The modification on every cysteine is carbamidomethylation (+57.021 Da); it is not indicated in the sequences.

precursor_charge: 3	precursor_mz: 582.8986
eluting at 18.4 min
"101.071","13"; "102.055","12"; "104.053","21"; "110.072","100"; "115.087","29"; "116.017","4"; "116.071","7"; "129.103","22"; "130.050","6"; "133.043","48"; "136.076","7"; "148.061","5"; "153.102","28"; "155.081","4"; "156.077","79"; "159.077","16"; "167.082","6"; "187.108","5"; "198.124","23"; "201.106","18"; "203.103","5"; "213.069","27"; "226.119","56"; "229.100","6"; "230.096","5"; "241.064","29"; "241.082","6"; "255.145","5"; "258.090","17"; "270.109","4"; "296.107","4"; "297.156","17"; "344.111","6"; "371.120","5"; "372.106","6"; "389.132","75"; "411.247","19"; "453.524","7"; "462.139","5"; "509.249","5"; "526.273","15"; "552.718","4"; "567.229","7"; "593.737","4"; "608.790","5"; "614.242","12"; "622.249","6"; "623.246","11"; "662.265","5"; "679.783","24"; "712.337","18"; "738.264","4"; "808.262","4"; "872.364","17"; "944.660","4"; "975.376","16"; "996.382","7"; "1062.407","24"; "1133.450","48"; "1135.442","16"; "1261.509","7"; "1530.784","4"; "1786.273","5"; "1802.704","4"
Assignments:
- y1 +H, 156.077
- y2 +V, 255.145
- y3 +R, 411.247
- y4 +D, 526.273
- y7 +CCE, 975.376
- y8 +S, 1062.407
- y9 +A, 1133.450
- y9^2, 567.229
- y10 +Q, 1261.509
- y11^2 +P, 679.783
- y11^3, 453.524
- b2 +CP, 258.090
- b3 +M, 389.132
- b5 +PQ, 614.242
- y4-NH3, 509.249
- y10-H2O^2, 622.249
- b3-H2O, 371.120
- b12-NH3^2, 738.264
- a1, 133.043
- a2, 230.096
- int(AS), 159.077
- int(PQ-CO), 198.124
- int(PM-CO), 201.106
- int(PQ), 226.119
- int(PM), 229.100
- int(PQA), 297.156
- imm. Q, 101.071
- imm. E, 102.055
- imm. M, 104.053
- imm. H, 110.072
Likeliest peptide: CPMPQASCCEDRVH
Certainty: 0.99
PTMs: only the fixed ones; Theoretical neutral mass: 1745.6742 Da; Precursor error: -0.1 ppm; Bonds covered: 10 of 13; Protein match: Progranulin (GRN, P28799); Species: Homo sapiens

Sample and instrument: This sample is of Homo sapiens origin. Sample details: strain: EBV-transformed B-lymphoblastoid cell line; material: cells; medium: RPMI with 10% fetal calf serum; extract: HLA-DQ bound peptides, anti-DQ affinity purification and acid elution; method: nano-LC C18, Q Exactive data-dependent acquisition, positive mode. The technique used to fragment the peptides was HCD.